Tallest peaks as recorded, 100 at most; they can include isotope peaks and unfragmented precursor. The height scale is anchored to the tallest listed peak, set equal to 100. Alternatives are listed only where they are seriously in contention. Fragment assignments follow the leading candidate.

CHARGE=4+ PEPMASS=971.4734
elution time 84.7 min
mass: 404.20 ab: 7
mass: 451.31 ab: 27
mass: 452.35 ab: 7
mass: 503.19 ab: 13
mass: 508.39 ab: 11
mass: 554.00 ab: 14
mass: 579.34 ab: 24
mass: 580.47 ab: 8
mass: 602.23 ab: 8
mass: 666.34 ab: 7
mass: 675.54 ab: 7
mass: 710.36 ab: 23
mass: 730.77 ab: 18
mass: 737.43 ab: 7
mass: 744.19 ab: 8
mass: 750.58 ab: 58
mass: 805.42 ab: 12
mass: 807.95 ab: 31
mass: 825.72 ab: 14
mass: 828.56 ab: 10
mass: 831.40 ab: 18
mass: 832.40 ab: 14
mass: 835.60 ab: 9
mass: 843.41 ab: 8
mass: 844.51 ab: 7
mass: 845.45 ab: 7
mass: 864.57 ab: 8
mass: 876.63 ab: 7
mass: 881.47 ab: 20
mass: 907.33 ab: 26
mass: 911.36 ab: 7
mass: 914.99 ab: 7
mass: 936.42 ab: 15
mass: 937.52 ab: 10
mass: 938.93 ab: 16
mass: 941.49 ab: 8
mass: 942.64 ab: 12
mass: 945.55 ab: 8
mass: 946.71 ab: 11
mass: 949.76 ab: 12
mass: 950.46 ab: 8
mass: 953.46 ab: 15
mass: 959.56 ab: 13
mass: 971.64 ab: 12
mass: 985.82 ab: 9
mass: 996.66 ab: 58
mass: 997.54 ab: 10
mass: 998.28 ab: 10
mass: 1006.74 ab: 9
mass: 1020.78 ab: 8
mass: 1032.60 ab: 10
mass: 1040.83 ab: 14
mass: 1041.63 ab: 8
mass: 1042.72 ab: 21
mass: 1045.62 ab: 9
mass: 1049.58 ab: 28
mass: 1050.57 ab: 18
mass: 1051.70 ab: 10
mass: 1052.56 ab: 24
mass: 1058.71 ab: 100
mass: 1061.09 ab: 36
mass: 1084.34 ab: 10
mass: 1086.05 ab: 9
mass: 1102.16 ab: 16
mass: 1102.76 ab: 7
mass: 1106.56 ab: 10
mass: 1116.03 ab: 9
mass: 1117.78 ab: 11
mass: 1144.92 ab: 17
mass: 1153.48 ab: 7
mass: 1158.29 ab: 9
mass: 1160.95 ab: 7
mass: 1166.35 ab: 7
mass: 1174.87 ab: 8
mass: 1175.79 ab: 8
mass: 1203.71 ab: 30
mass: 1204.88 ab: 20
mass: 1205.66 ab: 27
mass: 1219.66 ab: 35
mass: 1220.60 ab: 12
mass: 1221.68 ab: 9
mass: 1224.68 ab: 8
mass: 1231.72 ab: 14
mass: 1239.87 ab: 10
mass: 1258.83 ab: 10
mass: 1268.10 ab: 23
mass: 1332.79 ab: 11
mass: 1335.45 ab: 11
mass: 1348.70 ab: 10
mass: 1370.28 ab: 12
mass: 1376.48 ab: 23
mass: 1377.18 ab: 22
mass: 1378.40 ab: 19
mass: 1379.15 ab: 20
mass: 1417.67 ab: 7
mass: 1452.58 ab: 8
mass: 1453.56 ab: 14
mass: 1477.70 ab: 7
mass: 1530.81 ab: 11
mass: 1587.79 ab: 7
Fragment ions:
y1 +K[+304.2071]	451.31
y2 +Q	579.34
y3 +M	710.36
y7^2+	602.23
y8^2+ +Q	666.34
y10^2+ +PA	750.58
y11^2+ +D	807.95
y13^2+ +DF	938.93
y14^2+ +D	996.66
y15^2+ +E	1061.09
y16^2+ +L	1117.78
y20^2+	1332.79
y22^2+ +GL	1417.67
b1 +[+304.2071]-V	404.20
b5	805.42
b6 +M	936.42
b7 +L	1049.58
b8 +G	1106.56
b9 +L	1219.66
b10 +E	1348.70
b11 +E	1477.70
b15^2+	946.71
y7 or y18^2+	1203.71
b25^2+ or y24-H2O^2+	1530.81
y1 isotope	452.35
y2 isotope	580.47
b6 isotope	937.52
b7 isotope	1050.57
b9 isotope	1220.60
First choice: [+304.2071]-VTGNEMLGLEEGDLEDDFDPAQHDQLMQK[+304.2071] (0.99)
Calculated mass: 3881.8585 Da; Precursor error: +1.5 ppm; Bond coverage: 19 of 28; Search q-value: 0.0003

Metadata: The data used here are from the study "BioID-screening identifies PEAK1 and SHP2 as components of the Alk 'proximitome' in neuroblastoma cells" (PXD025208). The origin of the sample is Homo sapiens. The protease used was trypsin. The fragmentation method was CID, and the measurements were made on Orbitrap Fusion Lumos. The fragment scans are low resolution (about ±0.5 m/z).